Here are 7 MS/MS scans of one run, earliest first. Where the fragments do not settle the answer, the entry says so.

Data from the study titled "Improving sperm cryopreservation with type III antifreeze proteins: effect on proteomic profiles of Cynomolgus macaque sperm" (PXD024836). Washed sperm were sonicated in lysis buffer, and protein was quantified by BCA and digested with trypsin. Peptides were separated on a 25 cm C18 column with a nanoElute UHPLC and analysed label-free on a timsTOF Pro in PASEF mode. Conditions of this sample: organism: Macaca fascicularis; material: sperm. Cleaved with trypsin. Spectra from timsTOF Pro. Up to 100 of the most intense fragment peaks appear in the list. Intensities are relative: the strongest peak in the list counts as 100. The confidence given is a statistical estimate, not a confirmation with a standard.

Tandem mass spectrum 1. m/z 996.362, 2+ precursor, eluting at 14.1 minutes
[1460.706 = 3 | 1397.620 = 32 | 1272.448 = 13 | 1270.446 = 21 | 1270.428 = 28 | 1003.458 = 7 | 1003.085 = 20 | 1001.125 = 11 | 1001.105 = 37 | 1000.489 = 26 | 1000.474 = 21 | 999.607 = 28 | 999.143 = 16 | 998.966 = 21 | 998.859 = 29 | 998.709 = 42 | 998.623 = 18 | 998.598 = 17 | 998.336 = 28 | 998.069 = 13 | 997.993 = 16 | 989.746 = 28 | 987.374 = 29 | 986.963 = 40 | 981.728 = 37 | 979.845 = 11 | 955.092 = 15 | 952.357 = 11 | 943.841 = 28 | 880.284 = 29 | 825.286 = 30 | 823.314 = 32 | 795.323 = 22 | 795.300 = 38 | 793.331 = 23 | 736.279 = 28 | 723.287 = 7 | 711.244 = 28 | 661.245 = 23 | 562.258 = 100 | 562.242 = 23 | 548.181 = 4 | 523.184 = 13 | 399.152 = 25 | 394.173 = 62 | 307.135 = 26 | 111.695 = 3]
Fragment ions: 562.258 -> y5 | 394.173 -> y3 | 823.314 -> b7 | 987.374 -> precursor-H2O++ | 307.135 -> y2 | 793.331 -> y7 | 795.323 -> a7 | 1270.446 -> b11 | 523.184 -> b5 | 952.357 -> b8
Match: C[Carbamidomethyl]PPN[Ammonia-loss]AHYESC[Carbamidomethyl]AC[Carbamidomethyl]PASC[Carbamidomethyl]K (0.35)

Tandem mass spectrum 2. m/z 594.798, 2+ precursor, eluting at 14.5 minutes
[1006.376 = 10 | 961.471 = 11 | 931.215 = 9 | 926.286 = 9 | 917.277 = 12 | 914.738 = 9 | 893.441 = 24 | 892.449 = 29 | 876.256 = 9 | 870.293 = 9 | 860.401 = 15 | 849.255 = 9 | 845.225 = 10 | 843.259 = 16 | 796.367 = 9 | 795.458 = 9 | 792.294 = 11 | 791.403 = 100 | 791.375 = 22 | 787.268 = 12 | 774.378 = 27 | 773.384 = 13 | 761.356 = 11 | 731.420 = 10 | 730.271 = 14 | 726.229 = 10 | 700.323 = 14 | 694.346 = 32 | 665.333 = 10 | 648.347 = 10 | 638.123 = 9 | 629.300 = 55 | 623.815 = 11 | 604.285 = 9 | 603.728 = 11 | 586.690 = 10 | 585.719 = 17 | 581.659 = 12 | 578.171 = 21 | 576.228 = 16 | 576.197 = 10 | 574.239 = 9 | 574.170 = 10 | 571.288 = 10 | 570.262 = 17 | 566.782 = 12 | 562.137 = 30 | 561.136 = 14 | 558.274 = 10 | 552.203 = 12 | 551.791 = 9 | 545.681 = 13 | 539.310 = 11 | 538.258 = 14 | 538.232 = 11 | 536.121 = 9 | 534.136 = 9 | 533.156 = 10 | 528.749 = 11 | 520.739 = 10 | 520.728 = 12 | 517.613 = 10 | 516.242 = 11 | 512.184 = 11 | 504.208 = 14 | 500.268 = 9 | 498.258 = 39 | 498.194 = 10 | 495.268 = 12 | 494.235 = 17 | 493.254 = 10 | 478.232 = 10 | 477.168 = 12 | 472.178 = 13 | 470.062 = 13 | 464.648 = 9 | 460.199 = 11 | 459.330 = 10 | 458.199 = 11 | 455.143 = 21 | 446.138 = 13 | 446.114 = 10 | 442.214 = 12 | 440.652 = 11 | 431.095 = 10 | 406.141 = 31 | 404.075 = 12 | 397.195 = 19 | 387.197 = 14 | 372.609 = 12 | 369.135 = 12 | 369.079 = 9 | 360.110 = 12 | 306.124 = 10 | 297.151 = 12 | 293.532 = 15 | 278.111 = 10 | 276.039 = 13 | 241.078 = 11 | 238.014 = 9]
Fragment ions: 791.403 -> y7 | 694.346 -> y6 | 892.449 -> y8 | 774.378 -> y7-NH3 | 494.235 -> y4 | 387.197 -> y7-H2O++ | 538.258 -> y10++ | 773.384 -> y7-H2O | 297.151 -> b3 | 961.471 -> y9 | 478.232 -> b5-NH3
Match: LNS[Dehydrated]TPTVTSMR (0.85)
Explained intensity: 19%
Bond coverage: 6 of 10
Order not fixed by the main ion series: T6-V7, T8-R11

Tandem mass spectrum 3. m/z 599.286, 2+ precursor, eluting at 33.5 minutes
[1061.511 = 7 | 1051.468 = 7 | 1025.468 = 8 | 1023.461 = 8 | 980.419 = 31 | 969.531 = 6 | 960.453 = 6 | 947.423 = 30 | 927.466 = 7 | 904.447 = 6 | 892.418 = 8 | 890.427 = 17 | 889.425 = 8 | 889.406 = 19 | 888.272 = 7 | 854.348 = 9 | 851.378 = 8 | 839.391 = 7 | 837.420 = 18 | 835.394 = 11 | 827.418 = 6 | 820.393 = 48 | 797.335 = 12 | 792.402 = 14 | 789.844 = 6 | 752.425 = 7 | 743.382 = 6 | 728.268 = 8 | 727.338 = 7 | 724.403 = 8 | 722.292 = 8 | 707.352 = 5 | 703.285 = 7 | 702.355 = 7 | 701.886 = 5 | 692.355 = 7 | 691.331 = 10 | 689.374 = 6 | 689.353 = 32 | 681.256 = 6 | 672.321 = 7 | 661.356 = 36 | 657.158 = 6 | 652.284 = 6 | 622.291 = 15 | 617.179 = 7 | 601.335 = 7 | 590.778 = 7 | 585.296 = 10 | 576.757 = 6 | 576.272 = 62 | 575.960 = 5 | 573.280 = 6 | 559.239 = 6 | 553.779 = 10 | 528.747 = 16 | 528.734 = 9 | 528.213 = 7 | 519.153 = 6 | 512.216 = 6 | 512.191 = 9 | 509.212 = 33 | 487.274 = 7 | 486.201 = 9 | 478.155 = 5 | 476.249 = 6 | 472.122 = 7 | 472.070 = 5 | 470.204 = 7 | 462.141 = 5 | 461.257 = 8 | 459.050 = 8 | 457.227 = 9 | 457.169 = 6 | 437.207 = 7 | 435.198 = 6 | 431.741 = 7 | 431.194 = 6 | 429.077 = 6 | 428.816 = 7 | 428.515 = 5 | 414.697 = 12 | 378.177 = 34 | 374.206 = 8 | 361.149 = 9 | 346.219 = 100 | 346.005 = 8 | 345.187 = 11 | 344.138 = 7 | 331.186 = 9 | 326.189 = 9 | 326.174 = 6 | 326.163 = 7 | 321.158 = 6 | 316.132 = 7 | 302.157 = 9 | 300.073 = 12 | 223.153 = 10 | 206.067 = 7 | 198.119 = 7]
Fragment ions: 346.219 -> b3-H2O | 576.272 -> b5 | 820.393 -> b7 | 661.356 -> a6 | 378.177 -> y3 | 509.212 -> y4 | 689.353 -> b6 | 980.419 -> b8 | 947.423 -> y8 | 622.291 -> y5 | 792.402 -> a7 | 345.187 -> b6++ | 223.153 -> a2 | 361.149 -> y3-NH3 | 1023.461 -> a9 | 1051.468 -> b9 | 590.778 -> precursor-NH3++ | 457.169 -> D[Dehydrated]DIM internal
Match: HILD[Dehydrated]DIMC[Carbamidomethyl]AK (0.45); alternatively HILDD[Dehydrated]IMC[Carbamidomethyl]AK (0.45)

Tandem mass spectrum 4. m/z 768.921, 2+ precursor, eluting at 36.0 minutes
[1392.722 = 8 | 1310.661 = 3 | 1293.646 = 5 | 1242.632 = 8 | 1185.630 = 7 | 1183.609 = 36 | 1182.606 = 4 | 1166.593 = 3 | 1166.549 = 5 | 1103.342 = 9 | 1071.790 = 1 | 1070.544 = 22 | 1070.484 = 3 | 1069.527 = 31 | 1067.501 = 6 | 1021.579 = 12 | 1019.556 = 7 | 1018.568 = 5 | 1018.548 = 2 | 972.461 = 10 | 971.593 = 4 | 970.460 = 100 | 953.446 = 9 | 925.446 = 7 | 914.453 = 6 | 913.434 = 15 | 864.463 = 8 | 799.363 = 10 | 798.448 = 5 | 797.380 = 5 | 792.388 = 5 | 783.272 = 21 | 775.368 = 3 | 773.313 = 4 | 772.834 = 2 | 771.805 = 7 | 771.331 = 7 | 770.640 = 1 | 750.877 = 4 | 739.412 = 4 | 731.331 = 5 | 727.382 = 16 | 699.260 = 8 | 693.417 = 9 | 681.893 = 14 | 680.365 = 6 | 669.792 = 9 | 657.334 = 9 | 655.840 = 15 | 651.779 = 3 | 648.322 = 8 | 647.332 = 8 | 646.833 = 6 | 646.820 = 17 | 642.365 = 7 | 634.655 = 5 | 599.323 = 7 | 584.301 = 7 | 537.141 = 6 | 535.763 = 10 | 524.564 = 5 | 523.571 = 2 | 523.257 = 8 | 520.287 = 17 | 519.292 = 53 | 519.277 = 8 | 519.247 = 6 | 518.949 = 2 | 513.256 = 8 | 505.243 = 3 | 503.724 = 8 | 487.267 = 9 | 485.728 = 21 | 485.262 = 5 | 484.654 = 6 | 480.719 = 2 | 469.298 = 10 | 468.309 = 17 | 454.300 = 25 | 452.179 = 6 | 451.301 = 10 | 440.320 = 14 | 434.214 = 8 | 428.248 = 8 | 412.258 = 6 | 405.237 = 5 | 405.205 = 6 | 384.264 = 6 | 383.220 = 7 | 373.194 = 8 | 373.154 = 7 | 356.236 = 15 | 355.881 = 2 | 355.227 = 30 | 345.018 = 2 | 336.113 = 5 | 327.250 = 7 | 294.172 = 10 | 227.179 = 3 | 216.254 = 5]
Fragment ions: 970.460 -> y9 | 519.292 -> y4 | 1069.527 -> y10 | 355.227 -> b3 | 485.728 -> y9++ | 468.309 -> b4 | 727.382 -> y6 | 655.840 -> y12++ | 913.434 -> y8 | 440.320 -> a4 | 294.172 -> y2 | 953.446 -> y9-NH3 | 647.332 -> y12-NH3++ | 864.463 -> b9-NH3 | 405.205 -> y3-NH3 | 646.833 -> y12-H2O++ | 1018.568 -> b10 | 1293.646 -> y12-NH3 | 739.412 -> b7 | 1182.606 -> y11 | 227.179 -> b2 | 1310.661 -> y12
Match: ILQLVGDAAHPQFK (0.85)
Explained intensity: 39%
Bond coverage: 9 of 13
Order not fixed by the main ion series: A9-H10, P11-Q12, F13-K14

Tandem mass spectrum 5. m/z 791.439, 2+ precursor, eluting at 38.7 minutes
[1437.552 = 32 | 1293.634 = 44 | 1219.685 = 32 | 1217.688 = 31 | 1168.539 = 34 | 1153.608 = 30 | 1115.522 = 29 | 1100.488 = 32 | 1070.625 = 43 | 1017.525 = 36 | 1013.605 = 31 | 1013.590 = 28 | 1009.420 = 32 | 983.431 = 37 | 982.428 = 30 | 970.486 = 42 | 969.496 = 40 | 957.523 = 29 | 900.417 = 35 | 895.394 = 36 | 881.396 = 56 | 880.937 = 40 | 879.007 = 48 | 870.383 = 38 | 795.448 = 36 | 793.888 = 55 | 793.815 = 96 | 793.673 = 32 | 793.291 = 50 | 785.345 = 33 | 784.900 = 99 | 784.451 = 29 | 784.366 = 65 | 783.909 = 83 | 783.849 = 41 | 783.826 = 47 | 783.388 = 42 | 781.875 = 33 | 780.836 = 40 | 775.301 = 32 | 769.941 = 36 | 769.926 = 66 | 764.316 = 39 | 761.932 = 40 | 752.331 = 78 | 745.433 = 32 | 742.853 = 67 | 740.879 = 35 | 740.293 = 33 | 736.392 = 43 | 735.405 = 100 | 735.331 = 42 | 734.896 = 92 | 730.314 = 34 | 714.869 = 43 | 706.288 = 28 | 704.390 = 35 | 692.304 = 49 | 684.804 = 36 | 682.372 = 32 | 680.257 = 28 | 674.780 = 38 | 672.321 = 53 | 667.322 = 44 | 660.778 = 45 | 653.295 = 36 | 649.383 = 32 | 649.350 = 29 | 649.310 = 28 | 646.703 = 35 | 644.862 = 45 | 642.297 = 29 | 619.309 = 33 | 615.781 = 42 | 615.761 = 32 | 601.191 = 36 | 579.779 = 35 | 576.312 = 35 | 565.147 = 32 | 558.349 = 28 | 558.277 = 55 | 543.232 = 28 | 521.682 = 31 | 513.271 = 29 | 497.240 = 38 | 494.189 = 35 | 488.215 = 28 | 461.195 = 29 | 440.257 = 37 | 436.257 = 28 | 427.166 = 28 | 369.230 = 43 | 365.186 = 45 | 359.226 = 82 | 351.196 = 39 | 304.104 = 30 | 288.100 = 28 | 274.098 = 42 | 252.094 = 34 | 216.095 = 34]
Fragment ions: 734.896 -> y12++ | 1070.625 -> y9 | 795.448 -> b7 | 704.390 -> b12++ | 682.372 -> b6 | 1013.605 -> y8 | 1217.688 -> y10
Match: IHNFGLIQEK[Carbamyl]LAR (0.40)

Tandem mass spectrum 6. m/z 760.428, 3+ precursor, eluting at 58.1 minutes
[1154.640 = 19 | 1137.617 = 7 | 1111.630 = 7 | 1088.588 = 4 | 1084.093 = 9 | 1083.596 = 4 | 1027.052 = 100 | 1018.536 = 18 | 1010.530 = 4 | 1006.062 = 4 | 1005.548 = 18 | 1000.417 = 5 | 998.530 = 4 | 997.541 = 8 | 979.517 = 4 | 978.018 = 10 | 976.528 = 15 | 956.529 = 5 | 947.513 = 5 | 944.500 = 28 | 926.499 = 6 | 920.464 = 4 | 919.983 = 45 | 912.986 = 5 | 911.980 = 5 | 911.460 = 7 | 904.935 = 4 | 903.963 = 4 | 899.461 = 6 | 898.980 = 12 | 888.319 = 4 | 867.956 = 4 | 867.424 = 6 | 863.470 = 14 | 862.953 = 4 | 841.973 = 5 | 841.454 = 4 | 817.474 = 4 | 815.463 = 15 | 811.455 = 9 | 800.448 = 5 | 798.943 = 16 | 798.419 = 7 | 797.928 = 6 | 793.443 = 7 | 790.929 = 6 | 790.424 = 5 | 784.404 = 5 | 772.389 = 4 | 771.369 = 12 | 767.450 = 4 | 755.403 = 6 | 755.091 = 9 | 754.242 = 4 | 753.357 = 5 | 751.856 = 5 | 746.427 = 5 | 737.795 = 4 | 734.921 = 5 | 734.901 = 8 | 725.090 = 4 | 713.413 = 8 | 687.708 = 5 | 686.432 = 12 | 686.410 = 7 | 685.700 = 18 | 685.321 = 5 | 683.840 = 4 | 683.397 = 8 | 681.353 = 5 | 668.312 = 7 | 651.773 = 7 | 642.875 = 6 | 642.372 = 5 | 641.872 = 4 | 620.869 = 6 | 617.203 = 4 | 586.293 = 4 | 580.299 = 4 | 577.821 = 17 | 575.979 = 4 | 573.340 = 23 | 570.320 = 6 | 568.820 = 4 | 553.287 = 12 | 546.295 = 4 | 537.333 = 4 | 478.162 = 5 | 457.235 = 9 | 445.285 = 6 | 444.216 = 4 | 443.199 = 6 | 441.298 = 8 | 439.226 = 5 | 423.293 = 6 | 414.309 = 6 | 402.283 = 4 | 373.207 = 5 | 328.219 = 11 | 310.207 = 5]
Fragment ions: 1027.052 -> y16++ | 919.983 -> y14++ | 944.500 -> y7 | 573.340 -> y4 | 1154.640 -> y9 | 1018.536 -> y16-NH3++ | 577.821 -> y9++ | 798.943 -> y12++ | 976.528 -> y15++ | 815.463 -> y6 | 686.432 -> y5 | 328.219 -> b3 | 1084.093 -> y17++ 13C | 811.455 -> b7 | 457.235 -> TINQ internal | 997.541 -> b8 | 441.298 -> b4 | 683.397 -> b6 | 911.460 -> y14-NH3++ | 1137.617 -> y9-NH3 | 793.443 -> b7-H2O | 423.293 -> b4-H2O | 642.875 -> y10++ 13C2 | 445.285 -> y3 | 790.929 -> y12-NH3++ 13C | 443.199 -> QQW internal | 926.499 -> y7-H2O | 790.424 -> y12-NH3++ | 642.372 -> y10++ 13C | 734.921 -> y11++ | 310.207 -> b3-H2O | 862.953 -> y13++ | 537.333 -> b5-H2O | 641.872 -> y10++ | 979.517 -> b8-H2O | 1083.596 -> y17++ | 568.820 -> y9-H2O++
Match: LITINQQWKPIEELQK[Carbamyl]VR (0.85)
Explained intensity: 55%
Bond coverage: 14 of 17
Order not fixed by the main ion series: P10-I11, K16-R18

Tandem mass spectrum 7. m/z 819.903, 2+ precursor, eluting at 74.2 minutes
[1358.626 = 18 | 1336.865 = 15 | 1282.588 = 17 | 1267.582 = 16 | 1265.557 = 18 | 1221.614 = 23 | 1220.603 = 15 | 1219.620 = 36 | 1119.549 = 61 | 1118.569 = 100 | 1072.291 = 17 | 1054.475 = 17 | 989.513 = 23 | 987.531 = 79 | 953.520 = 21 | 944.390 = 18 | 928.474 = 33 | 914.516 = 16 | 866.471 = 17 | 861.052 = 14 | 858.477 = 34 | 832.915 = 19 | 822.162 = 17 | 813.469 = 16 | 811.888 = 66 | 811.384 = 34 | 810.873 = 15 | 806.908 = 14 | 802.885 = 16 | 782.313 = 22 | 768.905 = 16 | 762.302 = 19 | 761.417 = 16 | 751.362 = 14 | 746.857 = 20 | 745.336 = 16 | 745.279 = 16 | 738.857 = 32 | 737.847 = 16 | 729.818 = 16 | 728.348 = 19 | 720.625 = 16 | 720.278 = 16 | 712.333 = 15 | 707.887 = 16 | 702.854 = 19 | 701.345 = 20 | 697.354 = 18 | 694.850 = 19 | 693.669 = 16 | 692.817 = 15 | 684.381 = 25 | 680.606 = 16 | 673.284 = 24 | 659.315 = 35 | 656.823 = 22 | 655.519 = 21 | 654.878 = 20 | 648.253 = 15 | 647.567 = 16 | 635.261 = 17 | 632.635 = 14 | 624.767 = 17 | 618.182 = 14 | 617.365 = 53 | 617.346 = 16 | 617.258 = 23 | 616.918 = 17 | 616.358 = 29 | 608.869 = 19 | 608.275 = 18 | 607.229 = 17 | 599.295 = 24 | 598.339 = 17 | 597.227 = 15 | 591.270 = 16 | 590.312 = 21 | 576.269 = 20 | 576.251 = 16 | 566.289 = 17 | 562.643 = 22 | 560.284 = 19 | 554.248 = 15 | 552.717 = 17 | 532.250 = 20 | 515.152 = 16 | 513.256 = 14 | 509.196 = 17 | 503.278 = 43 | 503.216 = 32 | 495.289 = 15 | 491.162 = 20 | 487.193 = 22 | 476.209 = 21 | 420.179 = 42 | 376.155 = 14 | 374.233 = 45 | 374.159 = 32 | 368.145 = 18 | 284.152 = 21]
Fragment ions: 1118.569 -> y9 | 987.531 -> y8 | 811.888 -> precursor-NH3++ 13C | 374.233 -> y3 | 503.278 -> y4 | 420.179 -> b4 | 1219.620 -> y10 | 858.477 -> y7 | 811.384 -> precursor-NH3++ | 503.216 -> b5-H2O | 616.358 -> y5 | 702.854 -> y12++ | 1265.557 -> b11 | 598.339 -> y5-H2O | 635.261 -> b6-NH3 | 737.847 -> y13-NH3++
Match: FSANTMEEIIENLK (0.99)
Explained intensity: 28%
Bond coverage: 8 of 13
Order not fixed by the main ion series: F1-S2, A3-N4, E8-I9, N12-K14